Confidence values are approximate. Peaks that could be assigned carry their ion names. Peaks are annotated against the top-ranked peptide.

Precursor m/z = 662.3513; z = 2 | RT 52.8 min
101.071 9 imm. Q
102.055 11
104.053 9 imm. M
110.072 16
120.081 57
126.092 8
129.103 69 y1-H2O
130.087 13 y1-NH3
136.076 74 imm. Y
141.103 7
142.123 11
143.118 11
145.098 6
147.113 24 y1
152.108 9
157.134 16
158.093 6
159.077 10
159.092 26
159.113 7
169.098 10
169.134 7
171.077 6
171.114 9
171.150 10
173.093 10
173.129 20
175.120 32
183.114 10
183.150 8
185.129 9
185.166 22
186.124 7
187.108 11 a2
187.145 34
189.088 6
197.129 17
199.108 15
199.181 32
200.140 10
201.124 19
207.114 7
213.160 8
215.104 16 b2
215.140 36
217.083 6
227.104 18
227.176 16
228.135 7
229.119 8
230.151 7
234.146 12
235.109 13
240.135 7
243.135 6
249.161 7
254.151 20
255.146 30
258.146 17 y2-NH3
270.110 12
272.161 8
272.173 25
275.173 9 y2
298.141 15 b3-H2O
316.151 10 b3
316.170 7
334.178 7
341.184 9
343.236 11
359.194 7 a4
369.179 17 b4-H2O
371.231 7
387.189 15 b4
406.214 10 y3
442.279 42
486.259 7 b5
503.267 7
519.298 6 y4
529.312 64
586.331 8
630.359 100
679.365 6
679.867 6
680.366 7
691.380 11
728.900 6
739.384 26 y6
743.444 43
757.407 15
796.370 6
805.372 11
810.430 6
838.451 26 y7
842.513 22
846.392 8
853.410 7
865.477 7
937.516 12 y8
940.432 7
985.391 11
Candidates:
1. VDTAVVGYLMQK | 99%
Chemical formula: C59H98N14O18S | Precursor mass error: -1.8 ppm | Share of listed intensity explained: 25% | Backbone bonds with an ion: 9 of 11 | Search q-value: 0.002 | Measured neutral mass: 1322.688 Da

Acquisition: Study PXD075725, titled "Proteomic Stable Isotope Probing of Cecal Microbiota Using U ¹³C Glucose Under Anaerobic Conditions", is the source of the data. Sample conditions: organism: mouse cecal microbiota; treatment: 100% U-13C glucose labelling; medium: deoxygenated M9 medium with 0.3 g/L sodium thioglycolate; setting: anaerobic incubation. The protease here was trypsin. Mass spectrometer Orbitrap Fusion Lumos, fragmentation HCD.